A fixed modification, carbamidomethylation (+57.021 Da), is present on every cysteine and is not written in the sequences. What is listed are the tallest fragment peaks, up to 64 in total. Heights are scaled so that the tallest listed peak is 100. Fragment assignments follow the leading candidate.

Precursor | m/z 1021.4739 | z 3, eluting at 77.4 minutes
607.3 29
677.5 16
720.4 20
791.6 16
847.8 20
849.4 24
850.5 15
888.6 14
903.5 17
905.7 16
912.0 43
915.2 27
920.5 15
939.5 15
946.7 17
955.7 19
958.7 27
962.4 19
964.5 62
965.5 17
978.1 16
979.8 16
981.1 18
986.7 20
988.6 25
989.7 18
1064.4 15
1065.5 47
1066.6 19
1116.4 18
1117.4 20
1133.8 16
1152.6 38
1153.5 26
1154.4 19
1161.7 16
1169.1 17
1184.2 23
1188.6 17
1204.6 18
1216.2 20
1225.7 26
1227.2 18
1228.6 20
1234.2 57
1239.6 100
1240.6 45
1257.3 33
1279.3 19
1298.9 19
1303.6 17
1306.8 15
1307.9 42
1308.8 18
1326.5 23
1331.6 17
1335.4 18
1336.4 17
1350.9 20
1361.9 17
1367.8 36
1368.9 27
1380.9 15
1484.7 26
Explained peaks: 607.3: y5, 720.4: y6, 849.4: y7, 964.5: y8, 1065.5: y9, 1152.6: y10, 1239.6: y11, 1367.8: y12, 958.7: y17^2, 1234.2: y21^2, 1307.9: y22^2, 1484.7: b12, 791.6: b13^2, 847.8: b14^2, 912.0: b15^2, 955.7: b16^2, 850.5: y7+i, 965.5: y8+i, 1066.6: y9+i, 1153.5: y10+i, 1240.6: y11+i, 1368.9: y12+i
Proposed sequence: GNEFFCYDLSHNPIQSSTDEITLAFR at M+1
Est. probability: 90%
Molecular formula: C135H197N35O45S | Intensity explained: 49% | Bonds covered: 13 of 25 | Precursor neutral mass: 3061.400 Da (M+1 peak)

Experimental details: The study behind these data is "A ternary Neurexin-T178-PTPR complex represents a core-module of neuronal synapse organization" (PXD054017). The study covers Mus musculus and Rattus norvegicus. Sample conditions: material: brain membrane fraction; treatment: affinity purification with anti-NRX1-3; method: Orbitrap Elite, CID top10. Digestion was done with trypsin. Spectra were acquired by CID fragmentation. Fragments were measured at unit resolution, so match them within 0.5 m/z.